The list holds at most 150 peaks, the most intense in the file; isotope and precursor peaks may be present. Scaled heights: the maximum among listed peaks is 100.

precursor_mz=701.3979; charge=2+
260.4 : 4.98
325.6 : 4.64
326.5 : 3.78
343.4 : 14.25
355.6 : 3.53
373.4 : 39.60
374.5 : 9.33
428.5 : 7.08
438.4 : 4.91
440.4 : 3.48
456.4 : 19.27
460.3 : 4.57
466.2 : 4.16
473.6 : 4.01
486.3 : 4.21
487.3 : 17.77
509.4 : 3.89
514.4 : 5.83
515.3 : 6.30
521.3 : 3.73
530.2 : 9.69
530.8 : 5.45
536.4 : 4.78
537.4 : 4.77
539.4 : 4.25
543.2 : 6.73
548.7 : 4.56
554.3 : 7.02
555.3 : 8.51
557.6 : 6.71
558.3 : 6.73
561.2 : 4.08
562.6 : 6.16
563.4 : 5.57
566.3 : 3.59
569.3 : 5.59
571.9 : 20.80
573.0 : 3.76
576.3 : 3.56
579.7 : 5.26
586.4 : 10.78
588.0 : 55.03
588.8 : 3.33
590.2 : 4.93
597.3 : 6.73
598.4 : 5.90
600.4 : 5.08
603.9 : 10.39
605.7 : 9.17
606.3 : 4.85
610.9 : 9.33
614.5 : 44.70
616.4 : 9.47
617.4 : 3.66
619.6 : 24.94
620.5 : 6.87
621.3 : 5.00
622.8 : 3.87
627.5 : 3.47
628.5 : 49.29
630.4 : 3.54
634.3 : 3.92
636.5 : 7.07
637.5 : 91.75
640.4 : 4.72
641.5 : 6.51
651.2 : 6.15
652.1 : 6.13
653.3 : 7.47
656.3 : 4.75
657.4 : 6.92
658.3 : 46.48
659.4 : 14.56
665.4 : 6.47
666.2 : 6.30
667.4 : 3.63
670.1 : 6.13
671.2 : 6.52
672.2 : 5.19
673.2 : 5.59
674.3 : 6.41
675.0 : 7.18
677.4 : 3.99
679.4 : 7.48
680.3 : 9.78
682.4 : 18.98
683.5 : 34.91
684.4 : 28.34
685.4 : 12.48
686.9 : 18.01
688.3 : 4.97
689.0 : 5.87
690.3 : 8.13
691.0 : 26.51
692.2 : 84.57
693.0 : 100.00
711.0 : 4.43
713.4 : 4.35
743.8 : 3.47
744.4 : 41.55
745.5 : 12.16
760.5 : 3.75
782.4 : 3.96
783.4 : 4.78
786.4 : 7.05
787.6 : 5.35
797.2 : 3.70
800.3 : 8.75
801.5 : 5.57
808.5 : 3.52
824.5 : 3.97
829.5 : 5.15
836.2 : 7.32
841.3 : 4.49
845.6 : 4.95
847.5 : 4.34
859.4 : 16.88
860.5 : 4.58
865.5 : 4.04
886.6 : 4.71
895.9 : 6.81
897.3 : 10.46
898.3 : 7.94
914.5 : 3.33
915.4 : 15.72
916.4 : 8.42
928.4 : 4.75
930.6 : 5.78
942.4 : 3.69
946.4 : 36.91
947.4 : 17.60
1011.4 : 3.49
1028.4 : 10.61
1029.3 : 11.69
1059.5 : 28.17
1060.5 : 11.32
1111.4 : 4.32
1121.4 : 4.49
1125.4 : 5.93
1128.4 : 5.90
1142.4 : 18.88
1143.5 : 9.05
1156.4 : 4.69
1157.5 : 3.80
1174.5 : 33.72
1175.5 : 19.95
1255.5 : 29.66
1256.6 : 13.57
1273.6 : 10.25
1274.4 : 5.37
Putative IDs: {"KVDLSDKENLIK": "99%"}
Modifications: none
Elemental formula: C61H108N16O21
Monoisotopic mass: 1400.7875 Da
Explained intensity: 49%
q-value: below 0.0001
From protein: T-complex protein 1 subunit delta (BEMITA_LOCUS3032, A0A9P0A418)
Location: 148-159
Measured neutral mass: 1400.781 Da
Peak identities: 373.4 -> y(3) +LIK; 487.3 -> y(4) +N; 616.4 -> y(5) +E; 744.4 -> y(6) +K; 859.4 -> y(7) +D; 946.4 -> y(8) +S; 1059.5 -> y(9) +L; 530.2 -> y(9)(2+); 1174.5 -> y(10) +D; 588.0 -> y(10)(2+); 1273.6 -> y(11) +V; 637.5 -> y(11)(2+); 456.4 -> b(4); 543.2 -> b(5) +S; 658.3 -> b(6) +D; 786.4 -> b(7) +K; 915.4 -> b(8) +E; 1029.3 -> b(9) +N; 1142.4 -> b(10) +L; 571.9 -> b(10)(2+); 1255.5 -> b(11) +I; 928.4 -> y(8)-H2O; 897.3 -> b(8)-H2O; 1011.4 -> b(9)-H2O; 628.5 -> b(11)(2+) or y(11)-H2O(2+); 692.2 -> p-H2O(2+); 374.5 -> y(3) M+1; 617.4 -> y(5) M+1; 659.4 -> b(6) M+1; 745.5 -> y(6) M+1; 860.5 -> y(7) M+1; 916.4 -> b(8) M+1; 947.4 -> y(8) M+1; 1060.5 -> y(9) M+1; 1143.5 -> b(10) M+1; 1175.5 -> y(10) M+1; 1256.6 -> b(11) M+1

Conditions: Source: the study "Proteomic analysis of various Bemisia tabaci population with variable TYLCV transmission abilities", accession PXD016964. Organism(s): Bemisia tabaci. Whole-body proteomes of nine laboratory-reared whitefly populations from two cryptic species (MEAM1 and MED) differing in their ability to transmit Tomato yellow leaf curl virus were compared. The aim was to find insect and bacterial symbiont proteins associated with efficient virus transmission, with three biological and three technical replicates per population. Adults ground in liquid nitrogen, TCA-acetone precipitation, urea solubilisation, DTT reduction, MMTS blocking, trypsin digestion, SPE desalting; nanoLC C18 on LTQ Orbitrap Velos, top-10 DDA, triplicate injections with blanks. Sample details: material: whole adult insects; medium: cotton seedlings. Proteins were proteolysed with trypsin. Acquisition instrument: LTQ Orbitrap Velos. Fragment masses are of low resolution, good to about 0.5 m/z.